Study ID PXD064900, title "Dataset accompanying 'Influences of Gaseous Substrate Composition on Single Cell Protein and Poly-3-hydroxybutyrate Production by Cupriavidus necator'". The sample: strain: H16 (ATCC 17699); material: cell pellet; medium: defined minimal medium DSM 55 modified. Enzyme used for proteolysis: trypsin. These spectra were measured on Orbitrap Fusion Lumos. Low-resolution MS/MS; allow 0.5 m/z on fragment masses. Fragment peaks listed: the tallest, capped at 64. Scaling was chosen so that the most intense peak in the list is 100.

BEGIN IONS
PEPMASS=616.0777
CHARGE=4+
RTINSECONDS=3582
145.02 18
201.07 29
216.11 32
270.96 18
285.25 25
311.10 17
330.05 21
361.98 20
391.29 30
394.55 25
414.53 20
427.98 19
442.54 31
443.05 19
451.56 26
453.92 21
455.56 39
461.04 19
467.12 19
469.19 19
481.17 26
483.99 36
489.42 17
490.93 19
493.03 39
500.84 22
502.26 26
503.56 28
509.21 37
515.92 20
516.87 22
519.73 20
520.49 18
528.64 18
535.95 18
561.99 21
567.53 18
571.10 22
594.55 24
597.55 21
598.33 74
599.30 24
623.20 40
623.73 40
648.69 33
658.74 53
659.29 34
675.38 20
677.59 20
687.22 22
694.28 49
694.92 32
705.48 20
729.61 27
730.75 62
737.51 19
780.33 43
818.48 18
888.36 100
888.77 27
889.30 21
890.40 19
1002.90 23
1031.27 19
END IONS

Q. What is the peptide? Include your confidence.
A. SKIESAANTTAAAGSAAAPAKAATTTK
Match confidence: 99%

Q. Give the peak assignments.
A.
888.36	y9
598.33	b6-H2O
658.74	y15++
694.28	y16++
780.33	y18++
623.73	y14++
216.11	b2
502.26	b10++
599.30	b6-H2O 13C
1002.90	y23++
687.22	b7
515.92	y11++
311.10	b3-H2O

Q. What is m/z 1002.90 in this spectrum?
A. The ion at m/z 1002.90 is y23++, corresponding to the last 23 residues (SAANTTAAAGSAAAPAKAATTTK), charge 2+.

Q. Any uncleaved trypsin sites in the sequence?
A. Yes, 2: after K2 and K21.

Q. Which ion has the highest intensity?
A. What appears at m/z 888.36 is y9, namely the last 9 residues (PAKAATTTK), charge 1+.

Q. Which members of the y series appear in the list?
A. y9, y11, y14, y15, y16, y18 and y23.